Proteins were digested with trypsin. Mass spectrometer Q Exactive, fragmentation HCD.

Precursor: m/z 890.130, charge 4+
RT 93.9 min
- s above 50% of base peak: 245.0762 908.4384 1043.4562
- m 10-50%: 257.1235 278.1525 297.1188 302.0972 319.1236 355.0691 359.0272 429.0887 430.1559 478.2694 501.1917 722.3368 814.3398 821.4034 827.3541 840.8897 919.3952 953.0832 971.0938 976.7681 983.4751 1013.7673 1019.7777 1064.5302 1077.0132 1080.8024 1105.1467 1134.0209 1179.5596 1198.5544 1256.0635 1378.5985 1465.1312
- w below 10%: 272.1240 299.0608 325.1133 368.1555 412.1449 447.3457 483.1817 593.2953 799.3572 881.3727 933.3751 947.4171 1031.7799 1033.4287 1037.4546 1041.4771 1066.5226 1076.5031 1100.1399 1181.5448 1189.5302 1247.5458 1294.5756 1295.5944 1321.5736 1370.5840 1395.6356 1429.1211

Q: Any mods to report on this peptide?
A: No, nothing to report.

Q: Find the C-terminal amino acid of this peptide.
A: Lysine (K).

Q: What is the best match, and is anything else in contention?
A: DEGQAEATNMDEDADGKKEQTDDGVSVEDTVMK [99%]

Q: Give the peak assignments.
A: y2 = 278.1525, y4 = 478.2694, y5 = 593.2953, y6 = 722.3368, y7 = 821.4034, y8 = 908.4384, y10 = 1064.5302, y11 = 1179.5596, y12 = 1294.5756, y13 = 1395.6356, y18++ = 983.4751, y20++ = 1076.5031, y21++ = 1134.0209, y22++ = 1198.5544, y22+++ = 799.3572, y23++ = 1256.0635, y24++ = 1321.5736, y24+++ = 881.3727, y25++ = 1378.5985, y25+++ = 919.3952, y26++ = 1429.1211, y26+++ = 953.0832, y27+++ = 976.7681, y28+++ = 1019.7777, y29+++ = 1043.4562, y31+++ = 1105.1467, b2 = 245.0762, b3 = 302.0972, b4 = 430.1559, b5 = 501.1917, y22-H2O++ = 1189.5302, y23-NH3++ = 1247.5458, b4-H2O = 412.1449, b5-H2O = 483.1817, internal GQA = 257.1235, internal AEA = 272.1240, y20++ isotope = 1077.0132

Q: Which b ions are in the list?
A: b2, b3, b4 and b5.

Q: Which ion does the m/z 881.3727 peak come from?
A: m/z: 881.3727 | Ion: y24+++ | Description: the last 24 residues (MDEDADGKKEQTDDGVSVEDTVMK), charge 3+

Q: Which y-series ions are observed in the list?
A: y2, y4, y5, y6, y7, y8, y10, y11, y12, y13, y18, y20, y21, y22, y23, y24, y25, y26, y27, y28, y29 and y31.